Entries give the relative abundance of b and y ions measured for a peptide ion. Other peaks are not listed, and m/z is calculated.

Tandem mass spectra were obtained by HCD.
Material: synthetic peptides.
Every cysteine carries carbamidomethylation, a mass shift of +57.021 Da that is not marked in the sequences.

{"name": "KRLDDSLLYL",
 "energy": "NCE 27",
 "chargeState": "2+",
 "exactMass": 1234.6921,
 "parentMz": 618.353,
 "mz": [132.10, 295.17, 408.25, 414.73, 471.27, 513.31, 552.81, 628.34, 715.37, 828.46, 941.54, 1104.60],
 "i": [4, 73, 4, 15, 48, 3, 52, 8, 3, 30, 100, 9],
 "annotation": ["y1", "y2", "y3", "b7^2", "b8^2", "b4", "b9^2", "b5", "b6", "b7", "b8", "b9"]}

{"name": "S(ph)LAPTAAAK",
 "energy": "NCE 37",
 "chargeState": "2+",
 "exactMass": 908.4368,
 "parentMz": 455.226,
 "mz": [147.11, 218.15, 279.67, 281.09, 289.19, 352.13, 360.22, 461.27, 558.32, 629.36, 742.45],
 "i": [15, 14, 37, 15, 21, 8, 26, 28, 100, 31, 3],
 "annotation": ["y1", "y2", "y6^2", "b2", "y3", "b3", "y4", "y5", "y6", "y7", "y8"]}

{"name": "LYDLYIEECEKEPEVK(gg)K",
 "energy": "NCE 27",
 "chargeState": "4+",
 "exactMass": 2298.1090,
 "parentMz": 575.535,
 "mz": [147.11, 277.15, 357.71, 389.25, 392.18, 420.88, 463.89, 488.32, 505.27, 544.60, 550.80, 598.96, 617.36, 630.82, 668.33, 695.34, 714.41, 729.35, 759.86, 781.41, 816.40, 843.46, 897.93, 910.46, 954.47, 971.55],
 "i": [9, 27, 18, 17, 67, 3, 2, 15, 31, 6, 6, 4, 5, 37, 36, 56, 35, 3, 100, 12, 61, 9, 47, 3, 6, 4],
 "annotation": ["y1", "b2", "y5^2", "y2", "b3", "y9^3", "y10^3", "y3", "b4", "y12^3", "y8^2", "y13^3", "y4", "y9^2", "b5", "y10^2", "y5", "y16^3", "y11^2", "b6", "y12^2", "y6", "y13^2", "b7", "y14^2", "y7"]}

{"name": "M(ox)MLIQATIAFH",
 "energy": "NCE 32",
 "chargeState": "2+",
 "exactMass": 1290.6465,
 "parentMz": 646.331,
 "mz": [156.08, 279.08, 303.15, 374.18, 392.17, 487.27, 588.31, 659.35, 787.41, 900.49, 1013.58],
 "i": [39, 100, 21, 19, 72, 12, 14, 24, 32, 30, 32],
 "annotation": ["y1", "b2", "y2", "y3", "b3", "y4", "y5", "y6", "y7", "y8", "y9"]}

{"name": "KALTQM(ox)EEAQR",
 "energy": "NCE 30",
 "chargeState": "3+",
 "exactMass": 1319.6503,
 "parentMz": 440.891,
 "mz": [175.12, 200.14, 271.67, 303.18, 313.22, 345.19, 374.21, 390.17, 414.27, 503.26, 542.33, 596.78, 632.30, 689.37, 779.34, 818.41],
 "i": [68, 9, 5, 23, 18, 18, 100, 5, 18, 91, 50, 14, 77, 9, 18, 5],
 "annotation": ["y1", "b2", "b5^2", "y2", "b3", "b6^2", "y3", "y6^2", "b4", "y4", "b5", "y10^2", "y5", "b6", "y6", "b7"]}